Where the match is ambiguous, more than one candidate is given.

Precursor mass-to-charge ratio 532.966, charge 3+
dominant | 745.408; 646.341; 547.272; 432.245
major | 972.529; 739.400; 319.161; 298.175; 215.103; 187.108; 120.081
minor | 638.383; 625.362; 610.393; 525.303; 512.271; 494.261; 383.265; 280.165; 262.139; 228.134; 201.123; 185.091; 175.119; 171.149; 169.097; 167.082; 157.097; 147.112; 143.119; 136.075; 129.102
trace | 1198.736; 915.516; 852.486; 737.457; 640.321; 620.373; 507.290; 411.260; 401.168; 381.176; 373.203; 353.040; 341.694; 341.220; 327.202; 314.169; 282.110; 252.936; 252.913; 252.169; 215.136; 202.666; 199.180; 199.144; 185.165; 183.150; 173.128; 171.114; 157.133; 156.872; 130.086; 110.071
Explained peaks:
646.341,y6
745.408,y7
432.245,y4
547.272,y5
739.400,b8
319.161,y3
972.529,y10
298.175,internal-PSL
215.103,b2
187.108,a2
129.102,y1-H2O
280.165,internal-PSL-H2O
512.271,b5
167.082,internal-PS-H2O
228.134,internal-IGG
494.261,b5-H2O
201.123,internal-SL
171.149,internal-VV-CO
147.112,y1
185.091,internal-PS
143.119,internal-IG-CO
157.097,internal-PS-CO
525.303,internal-PSLIGG
262.139,y2
411.260,internal-PSLI
173.128,internal-SL-CO
381.176,b4-H2O
852.486,b9
314.169,internal-VVD
199.144,internal-VV
327.202,internal-GGLV
915.516,y9
401.168,internal-DLGD
341.220,internal-LIGG
130.086,y1-NH3
373.203,y7^2
171.114,internal-IG
Ranked matches: {"VDPSLIGGLVVDLGDK": 0.99}
Mods: none
Formula: C71H121N17O24
Monoisotopic mass: 1595.8770 Da
Intensity explained: 79%
Bond coverage: 12 of 15
Source protein: Oligomycin sensitivity conferral protein (NEMVEDRAFT_v1g94346, A7RV43)
Order not shown by the fragments: V1-D2, P3-L5

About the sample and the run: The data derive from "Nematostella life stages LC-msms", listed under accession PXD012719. Material from Nematostella vectensis was analysed. enzyme=trypsin. Spectra from Q Exactive. Multiply charged fragments may be listed at their singly charged m/z, since the data were charge-deconvoluted.